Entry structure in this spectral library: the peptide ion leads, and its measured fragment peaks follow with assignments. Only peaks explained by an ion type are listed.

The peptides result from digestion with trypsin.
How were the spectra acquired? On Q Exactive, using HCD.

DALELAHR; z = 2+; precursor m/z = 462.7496
84.045(2%) <imm. E-H2O>; 86.097(100%) <imm. L/I>; 88.040(5%) <a1>; 102.056(2%) <imm. E>; 110.072(3%) <imm. H>; 112.088(3%) <imm. R-NH3>
157.133(5%) <AL-CO internal>; 158.093(3%) <y1-NH3>; 159.077(32%) <a2>; 175.119(24%) <y1>; 185.129(5%) <AL internal>; 187.072(39%) <b2>
215.139(8%) <LE-CO internal>; 243.134(15%) <LE internal>; 248.653(4%) <y4(2+)>; 272.160(5%) <a3>; 300.156(17%) <b3>; 304.169(9%) <y5-H2O(2+)>
312.178(12%) <y2>; 313.176(5%) <y5(2+)>; 369.717(27%) <y6(2+)>; 383.216(31%) <y3>; 401.205(2%) <a4>; 405.236(7%) <y7(2+)>
411.189(3%) <b4-H2O>; 429.201(8%) <b4>; 453.740(3%) <prec-H2O(2+)>; 496.300(52%) <y4>; 607.335(6%) <y5-H2O>; 625.343(63%) <y5>
738.426(21%) <y6>
P(correct): 99%

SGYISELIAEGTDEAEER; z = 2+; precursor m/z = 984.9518
249.160(16%) <YI-CO internal>; 277.155(18%) <YI internal>; 304.161(8%) <y2>; 308.124(36%) <b3>; 330.167(9%) <ISE internal>; 393.215(6%) <a4>
421.209(14%) <b4>; 443.252(6%) <ISEL internal>; 504.240(8%) <y4>; 619.273(19%) <b6-H2O>; 633.284(11%) <y5>; 637.283(20%) <b6>
722.374(8%) <a7>; 732.358(19%) <b7-H2O>; 748.309(7%) <y6>; 750.369(28%) <b7>; 845.443(6%) <b8-H2O>; 849.359(9%) <y7>
863.452(12%) <b8>; 906.379(59%) <y8>; 934.487(8%) <b9>; 1017.408(6%) <y9-H2O>; 1035.423(40%) <y9>; 1106.460(100%) <y10>
1219.547(58%) <y11>; 1332.633(26%) <y12>; 1461.668(11%) <y13>; 1548.705(30%) <y14>
P(correct): 90%

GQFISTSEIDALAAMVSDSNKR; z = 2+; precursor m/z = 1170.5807
169.061(6%) <b2-NH3>; 175.119(19%) <y1>; 186.087(43%) <b2>; 233.165(9%) <FI-CO internal>; 261.160(4%) <FI internal>; 303.214(4%) <y2>
333.156(85%) <b3>; 348.192(5%) <FIS internal>; 418.246(10%) <a4>; 446.240(15%) <b4>; 504.289(37%) <y4>; 533.272(11%) <b5>
616.308(6%) <b6-H2O>; 619.317(11%) <y5>; 634.321(8%) <b6>; 703.339(5%) <b7-H2O>; 706.348(50%) <y6>; 721.351(4%) <b7>
805.415(36%) <y7>; 832.384(8%) <b8-H2O>; 850.394(12%) <b8>; 904.445(8%) <y17(2+)>; 936.457(40%) <y8>; 945.465(5%) <b9-H2O>
946.453(4%) <b9-NH3>; 947.962(17%) <y18(2+)>; 963.476(8%) <b9>; 1004.504(14%) <y19(2+)>; 1007.494(55%) <y9>; 1060.520(4%) <y10-H2O>
1061.500(4%) <y10-NH3>; 1078.043(16%) <y20(2+)>; 1078.530(100%) <y10>; 1131.535(6%) <b11-H2O>; 1149.545(11%) <b11>; 1161.575(16%) <prec-H2O(2+)>
1162.073(29%) <prec-NH3(2+)>; 1191.614(34%) <y11>; 1244.617(5%) <b12-H2O>; 1333.662(6%) <b13>; 1377.680(62%) <y13>; 1404.700(4%) <b14>
1490.762(41%) <y14>; 1619.808(24%) <y15>; 1706.839(36%) <y16>; 1807.887(22%) <y17>; 1877.888(5%) <y18-NH3>; 1894.922(51%) <y18>
2008.013(6%) <y19>
P(correct): 99%

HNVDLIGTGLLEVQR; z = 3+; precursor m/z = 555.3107
131.082(11%) <GT-CO internal>; 141.066(10%) <GT-H2O internal>; 159.077(13%) <GT internal>; 175.119(51%) <y1>; 215.140(13%) <LE-CO internal>; 228.135(10%) <VQ internal>
243.134(10%) <LE internal>; 252.110(11%) <b2>; 303.178(17%) <y2>; 346.691(10%) <b6(2+)>; 402.247(45%) <y3>; 416.720(18%) <b8-H2O(2+)>
445.231(41%) <b9-H2O(2+)>; 466.205(27%) <b4>; 477.773(11%) <y9-H2O(2+)>; 531.289(99%) <y4>; 551.294(11%) <a5>; 579.290(85%) <b5>
644.373(100%) <y5>; 692.379(36%) <b6>; 749.395(18%) <b7>; 757.457(26%) <y6>; 814.482(37%) <y7>; 889.451(15%) <b9-H2O>
907.465(38%) <b9>; 954.535(17%) <y9-H2O>; 972.547(29%) <y9>; 1020.542(14%) <b10>
P(correct): 99%

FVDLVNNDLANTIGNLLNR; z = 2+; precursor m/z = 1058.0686
175.119(24%) <y1>; 201.123(7%) <DL-CO internal>; 215.140(5%) <TI internal>; 219.149(22%) <a2>; 229.118(14%) <DL internal>; 247.144(20%) <b2>
289.162(32%) <y2>; 328.187(27%) <VDL internal>; 344.121(5%) <NND internal>; 362.171(95%) <b3>; 402.246(30%) <y3>; 427.257(7%) <VDLV internal>
447.260(31%) <a4>; 475.255(57%) <b4>; 515.330(18%) <y4>; 546.330(13%) <a5>; 574.324(18%) <b5>; 629.373(16%) <y5>
669.372(6%) <y6-NH3>; 686.395(100%) <y6>; 785.387(5%) <b7-NH3>; 799.479(32%) <y7>; 917.436(8%) <b8>; 997.549(9%) <y9-NH3>
1013.493(6%) <b9-NH3>; 1014.570(54%) <y9>; 1030.518(4%) <b9>; 1049.064(7%) <prec-H2O(2+)>; 1049.560(11%) <prec-NH3(2+)>; 1068.579(9%) <y10-NH3>
1084.532(4%) <b10-NH3>; 1085.607(65%) <y10>; 1101.560(4%) <b10>; 1181.662(4%) <y11-NH3>; 1198.693(35%) <y11>; 1313.717(28%) <y12>
1410.735(5%) <y13-NH3>; 1411.732(5%) <b13-H2O>; 1427.760(29%) <y13>; 1523.804(4%) <y14-H2O>; 1524.780(21%) <y14-NH3>; 1541.804(97%) <y14>
1623.848(7%) <y15-NH3>; 1640.876(28%) <y15>; 1868.994(5%) <y17>
P(correct): 99%

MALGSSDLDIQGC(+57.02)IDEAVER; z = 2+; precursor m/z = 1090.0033
175.119(41%) <y1>; 203.085(22%) <b2>; 287.138(11%) <y2-NH3>; 304.162(20%) <y2>; 357.176(10%) <DIQ internal>; 403.234(12%) <y3>
474.269(19%) <y4>; 603.312(21%) <y5>; 662.277(18%) <b7>; 718.337(26%) <y6>; 775.370(11%) <b8>; 890.393(27%) <b9>
988.963(10%) <y18(2+)>; 989.465(14%) <y18(2+) 13C>; 991.451(18%) <y8>; 1003.477(15%) <b10>; 1048.476(100%) <y9>; 1159.504(24%) <y10-NH3>
1176.533(81%) <y10>; 1289.619(41%) <y11>; 1404.650(57%) <y12>; 1517.731(23%) <y13>; 1632.757(17%) <y14>; 1719.783(21%) <y15>
1863.854(14%) <y17>
P(correct): 99%